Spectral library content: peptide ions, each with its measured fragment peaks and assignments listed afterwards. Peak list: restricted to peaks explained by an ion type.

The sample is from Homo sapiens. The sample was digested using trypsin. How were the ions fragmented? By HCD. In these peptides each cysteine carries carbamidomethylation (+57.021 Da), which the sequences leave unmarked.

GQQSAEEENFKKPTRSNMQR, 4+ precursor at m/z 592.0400
120.0812 , 12 = immonium F;
158.0932 , 6 = a2;
168.0779 , 5 = b2-H2O;
169.0618 , 100 = b2-NH3;
175.1201 , 43 = y1;
186.0884 , 82 = b2;
270.1092 , 10 = int. SAE-H2O;
288.1195 , 10 = int. SAE;
297.1204 , 24 = b3-NH3;
314.1462 , 10 = b3;
495.2542 , 60 = y8^2+;
559.3002 , 34 = y9^2+;
623.3523 , 17 = y10^2+;
635.3005 , 18 = y5;
753.9047 , 22 = y12^2+;
818.4245 , 14 = y13^2+;
882.9545 , 19 = y14^2+;
947.4680 , 10 = y15^2+;
972.4761 , 14 = y8-NH3;
982.9979 , 7 = y16^2+;
983.4969 , 12 = y16^2+ M+1
Certainty: 0.99

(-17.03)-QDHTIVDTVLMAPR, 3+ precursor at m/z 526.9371
110.0717 , 36 = immonium H;
158.0920 , 6 = y1-NH3;
169.0971 , 5 = int. AP;
173.1281 , 25 = int. TV-CO;
175.1190 , 45 = y1;
187.1077 , 6 = int. VD-CO;
199.0702 , 5 = a2;
201.1232 , 10 = int. TV;
215.1022 , 9 = int. VD;
215.1392 , 6 = int. TI;
217.0797 , 6 = int. DT;
255.1448 , 45 = y2-NH3;
272.1694 , 9 = y2;
326.1833 , 6 = y3-NH3;
343.2092 , 55 = y3;
364.1237 , 13 = b3;
447.1609 , 25 = b4-H2O;
465.1721 , 53 = b4;
474.2496 , 90 = y4;
550.2638 , 12 = a5;
560.2426 , 25 = b5-H2O;
578.2552 , 36 = b5;
587.3331 , 100 = y5;
677.3260 , 32 = b6;
792.3512 , 13 = b7;
875.3901 , 33 = b8-H2O
Certainty: 0.99